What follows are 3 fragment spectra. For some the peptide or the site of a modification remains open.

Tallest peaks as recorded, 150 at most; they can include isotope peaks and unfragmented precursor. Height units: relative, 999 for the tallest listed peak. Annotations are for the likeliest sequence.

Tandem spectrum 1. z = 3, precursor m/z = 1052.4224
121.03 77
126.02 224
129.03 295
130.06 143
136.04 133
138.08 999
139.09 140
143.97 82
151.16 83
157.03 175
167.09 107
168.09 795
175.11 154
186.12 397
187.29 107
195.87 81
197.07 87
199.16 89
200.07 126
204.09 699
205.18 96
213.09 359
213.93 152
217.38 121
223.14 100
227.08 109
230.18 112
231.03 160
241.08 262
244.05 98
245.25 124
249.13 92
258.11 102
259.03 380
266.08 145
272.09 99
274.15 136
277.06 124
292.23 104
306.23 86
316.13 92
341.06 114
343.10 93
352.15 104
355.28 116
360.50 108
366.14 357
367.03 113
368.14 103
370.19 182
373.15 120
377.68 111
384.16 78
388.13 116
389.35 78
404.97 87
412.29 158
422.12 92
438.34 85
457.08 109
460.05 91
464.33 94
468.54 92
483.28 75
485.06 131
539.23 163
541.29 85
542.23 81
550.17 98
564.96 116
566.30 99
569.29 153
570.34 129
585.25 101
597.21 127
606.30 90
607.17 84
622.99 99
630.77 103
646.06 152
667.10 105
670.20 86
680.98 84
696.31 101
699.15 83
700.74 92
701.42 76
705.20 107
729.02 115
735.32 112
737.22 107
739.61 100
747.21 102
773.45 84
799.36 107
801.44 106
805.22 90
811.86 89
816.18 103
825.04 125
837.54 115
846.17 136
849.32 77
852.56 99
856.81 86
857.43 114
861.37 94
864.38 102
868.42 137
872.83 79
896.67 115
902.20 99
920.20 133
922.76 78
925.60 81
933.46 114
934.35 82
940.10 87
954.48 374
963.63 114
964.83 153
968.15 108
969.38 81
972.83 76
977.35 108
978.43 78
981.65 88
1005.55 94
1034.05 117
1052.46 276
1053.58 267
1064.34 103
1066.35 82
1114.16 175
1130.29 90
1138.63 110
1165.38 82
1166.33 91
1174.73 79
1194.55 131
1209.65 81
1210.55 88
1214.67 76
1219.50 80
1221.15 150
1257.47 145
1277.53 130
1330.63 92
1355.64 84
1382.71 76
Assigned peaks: none made
Peptide: unassigned
Observed mass: 3154.245 Da

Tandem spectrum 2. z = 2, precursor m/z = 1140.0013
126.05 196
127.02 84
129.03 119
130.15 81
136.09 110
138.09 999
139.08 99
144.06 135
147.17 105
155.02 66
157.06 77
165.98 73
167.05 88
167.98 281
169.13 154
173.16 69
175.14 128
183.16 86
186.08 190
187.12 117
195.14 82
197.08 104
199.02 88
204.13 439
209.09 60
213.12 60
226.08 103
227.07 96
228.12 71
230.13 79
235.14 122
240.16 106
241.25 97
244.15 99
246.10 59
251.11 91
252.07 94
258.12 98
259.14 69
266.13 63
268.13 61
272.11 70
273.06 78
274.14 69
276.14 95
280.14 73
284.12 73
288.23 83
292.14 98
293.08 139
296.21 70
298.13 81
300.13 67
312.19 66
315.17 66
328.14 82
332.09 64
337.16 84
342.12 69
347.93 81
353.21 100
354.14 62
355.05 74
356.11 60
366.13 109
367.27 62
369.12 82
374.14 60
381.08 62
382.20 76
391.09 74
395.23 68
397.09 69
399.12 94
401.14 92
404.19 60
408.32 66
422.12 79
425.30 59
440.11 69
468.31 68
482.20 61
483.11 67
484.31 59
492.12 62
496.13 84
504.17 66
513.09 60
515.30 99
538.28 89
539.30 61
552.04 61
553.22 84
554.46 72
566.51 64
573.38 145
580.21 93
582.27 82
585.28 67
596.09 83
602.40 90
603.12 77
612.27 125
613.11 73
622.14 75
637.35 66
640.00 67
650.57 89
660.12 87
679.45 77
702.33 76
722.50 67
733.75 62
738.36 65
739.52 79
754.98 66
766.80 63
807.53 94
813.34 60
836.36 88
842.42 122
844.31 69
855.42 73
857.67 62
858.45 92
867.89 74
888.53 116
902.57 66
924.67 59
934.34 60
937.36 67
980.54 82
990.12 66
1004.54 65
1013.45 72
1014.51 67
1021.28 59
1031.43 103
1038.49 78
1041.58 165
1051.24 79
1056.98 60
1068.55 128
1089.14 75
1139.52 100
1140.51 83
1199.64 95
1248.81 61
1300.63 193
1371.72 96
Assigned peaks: none made
Peptide: no reliable match
Observed mass: 2277.988 Da

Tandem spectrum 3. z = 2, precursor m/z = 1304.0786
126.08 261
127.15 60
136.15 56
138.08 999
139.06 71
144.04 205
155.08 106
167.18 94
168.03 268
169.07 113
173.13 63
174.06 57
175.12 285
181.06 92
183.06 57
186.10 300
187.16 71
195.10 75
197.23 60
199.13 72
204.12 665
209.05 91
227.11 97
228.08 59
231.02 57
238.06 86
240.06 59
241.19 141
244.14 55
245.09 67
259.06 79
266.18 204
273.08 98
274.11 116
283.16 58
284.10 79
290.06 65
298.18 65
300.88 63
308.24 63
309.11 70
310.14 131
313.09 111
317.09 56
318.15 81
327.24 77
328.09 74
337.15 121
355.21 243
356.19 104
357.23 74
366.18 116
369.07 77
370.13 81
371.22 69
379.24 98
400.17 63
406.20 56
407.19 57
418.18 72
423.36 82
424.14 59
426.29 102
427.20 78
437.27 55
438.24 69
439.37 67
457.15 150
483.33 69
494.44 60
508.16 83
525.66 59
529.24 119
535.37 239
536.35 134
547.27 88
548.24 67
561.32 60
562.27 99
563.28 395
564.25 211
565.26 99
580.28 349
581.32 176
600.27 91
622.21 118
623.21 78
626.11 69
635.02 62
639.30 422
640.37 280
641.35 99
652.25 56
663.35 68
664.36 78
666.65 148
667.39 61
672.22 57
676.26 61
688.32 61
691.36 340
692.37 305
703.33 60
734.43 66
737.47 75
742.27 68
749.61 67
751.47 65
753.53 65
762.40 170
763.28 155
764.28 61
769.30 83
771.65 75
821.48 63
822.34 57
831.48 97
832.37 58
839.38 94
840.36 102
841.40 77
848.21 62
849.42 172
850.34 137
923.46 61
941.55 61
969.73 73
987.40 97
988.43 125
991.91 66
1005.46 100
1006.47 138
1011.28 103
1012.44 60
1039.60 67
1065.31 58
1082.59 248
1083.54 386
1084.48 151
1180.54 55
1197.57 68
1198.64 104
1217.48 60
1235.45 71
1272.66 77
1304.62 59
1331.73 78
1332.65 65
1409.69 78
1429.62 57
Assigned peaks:
y1 +R: 175.12
y3 +GF: 379.24
y5 +PY: 639.30
y7 +AE: 839.38
y10 +AAT: 1082.59
y11 +D: 1197.57
b3 +(-18.01)-ETA: 284.10
b4 +A: 355.21
b5 +A: 426.29
b6 +H: 563.28
b7 +Q: 691.36
b8 +A: 762.40
b9 +S: 849.42
y6-NH3: 751.47
y11-NH3: 1180.54
b2-H2O: 195.10
b3-H2O: 266.18
b4-H2O: 337.15
b9-H2O: 831.48
b11-H3PO4: 1005.46
b13-H3PO4++: 600.27
a4: 327.24
a6: 535.37
a7: 663.35
a8: 734.43
a10: 988.43
imm. Y: 136.15
Peptide: (-18.01)-ETAAAHQASS(+79.97)SPPIDAATAEPYGFR, 50% / (-18.01)-ETAAAHQASSS(+79.97)PPIDAATAEPYGFR, 45%
These differ only in where the modification sits.
Protein: Microtubule-associated protein 1B (Map1b, P14873)
Taxon: Mus musculus
Observed mass: 2606.143 Da

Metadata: The sample originates from Mus musculus. Instrument of acquisition: Orbitrap Fusion Lumos. Low-resolution MS/MS; allow 0.5 m/z on fragment masses.